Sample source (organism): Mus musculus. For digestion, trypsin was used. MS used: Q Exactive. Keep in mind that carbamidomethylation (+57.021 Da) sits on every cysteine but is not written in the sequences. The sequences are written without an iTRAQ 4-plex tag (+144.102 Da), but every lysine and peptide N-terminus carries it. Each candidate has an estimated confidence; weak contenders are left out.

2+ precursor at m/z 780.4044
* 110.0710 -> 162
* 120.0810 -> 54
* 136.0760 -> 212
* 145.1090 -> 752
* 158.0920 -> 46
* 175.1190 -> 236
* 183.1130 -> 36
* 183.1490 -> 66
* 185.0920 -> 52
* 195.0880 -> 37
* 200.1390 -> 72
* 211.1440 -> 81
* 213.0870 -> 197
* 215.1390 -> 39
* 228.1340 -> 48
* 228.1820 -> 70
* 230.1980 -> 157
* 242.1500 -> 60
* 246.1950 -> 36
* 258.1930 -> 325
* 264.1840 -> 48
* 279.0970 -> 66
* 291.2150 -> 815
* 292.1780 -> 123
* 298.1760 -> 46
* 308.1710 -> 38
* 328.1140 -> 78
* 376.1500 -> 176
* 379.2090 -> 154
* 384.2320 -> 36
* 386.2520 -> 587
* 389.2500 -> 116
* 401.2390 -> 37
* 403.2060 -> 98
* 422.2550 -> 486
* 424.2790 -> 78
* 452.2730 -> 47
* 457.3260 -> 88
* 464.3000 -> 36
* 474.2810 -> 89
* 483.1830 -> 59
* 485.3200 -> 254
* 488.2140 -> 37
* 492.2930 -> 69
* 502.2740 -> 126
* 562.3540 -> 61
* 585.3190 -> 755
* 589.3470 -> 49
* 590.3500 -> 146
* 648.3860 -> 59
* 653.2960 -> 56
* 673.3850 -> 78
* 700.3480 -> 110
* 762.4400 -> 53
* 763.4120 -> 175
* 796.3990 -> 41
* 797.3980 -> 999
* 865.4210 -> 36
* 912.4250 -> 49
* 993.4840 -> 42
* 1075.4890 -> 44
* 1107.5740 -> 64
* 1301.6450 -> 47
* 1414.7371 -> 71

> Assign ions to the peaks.
291.2150 is y1 +K, 422.2550 is y2 +M, 585.3190 is y3 +Y, 700.3480 is y4 +D, 797.3980 is y5 +P, 912.4250 is y6 +D, 1075.4890 is y7 +Y, 258.1930 is b1 +I, 386.2520 is b2 +Q, 485.3200 is b3 +V, 648.3860 is b4 +Y, 763.4120 is b5 +D, 230.1980 is a1, 457.3260 is a3, 185.0920 is int DP-CO, 200.1390 is int QV-CO, 213.0870 is int DP, 228.1340 is int QV, 279.0970 is int YD, 328.1140 is int DPD, 376.1500 is int YDP, 136.0760 is imm(Y), 145.1090 is intact tag

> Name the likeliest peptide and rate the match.
- IQVYDPDYMK	0.99

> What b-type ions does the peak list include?
b1, b2, b3, b4 and b5.